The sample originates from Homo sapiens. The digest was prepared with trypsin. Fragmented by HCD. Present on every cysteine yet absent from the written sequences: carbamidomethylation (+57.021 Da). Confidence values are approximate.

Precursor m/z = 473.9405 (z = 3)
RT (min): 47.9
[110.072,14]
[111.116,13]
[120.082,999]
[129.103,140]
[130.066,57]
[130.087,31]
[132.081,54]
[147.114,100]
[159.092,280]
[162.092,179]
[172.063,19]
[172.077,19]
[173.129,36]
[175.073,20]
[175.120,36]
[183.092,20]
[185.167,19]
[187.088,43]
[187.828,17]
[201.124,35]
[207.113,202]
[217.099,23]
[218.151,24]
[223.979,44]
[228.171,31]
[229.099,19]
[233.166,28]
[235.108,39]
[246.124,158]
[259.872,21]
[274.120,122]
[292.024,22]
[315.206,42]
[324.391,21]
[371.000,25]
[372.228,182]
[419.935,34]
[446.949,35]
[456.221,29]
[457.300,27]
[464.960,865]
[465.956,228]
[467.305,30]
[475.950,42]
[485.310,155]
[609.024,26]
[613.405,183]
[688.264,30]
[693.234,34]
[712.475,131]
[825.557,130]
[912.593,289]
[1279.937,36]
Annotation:
imm F	120.08
y1-H2O	129.10
y1-NH3	130.09
y1	147.11
imm W	159.09
int(SS)	175.07
y2-NH3	201.12
a2	207.11
b2-H2O	217.10
y2	218.15
int(VK)	228.17
b2	235.11
int(SW-CO)	246.12
int(SW)	274.12
y3	315.21
y4	372.23
y5	485.31
y6	613.41
y7	712.48
y8	825.56
y9	912.59
Assignment: FSSWSLVKLGPAK
Probability: 99%
Alternatives: -
PTMs: none | Error: +5.3 ppm | Share of listed intensity explained: 61% | Bonds covered: 10 of 12 | Species: Homo sapiens | Residues whose order the peaks leave open: F1-S2, S3-W4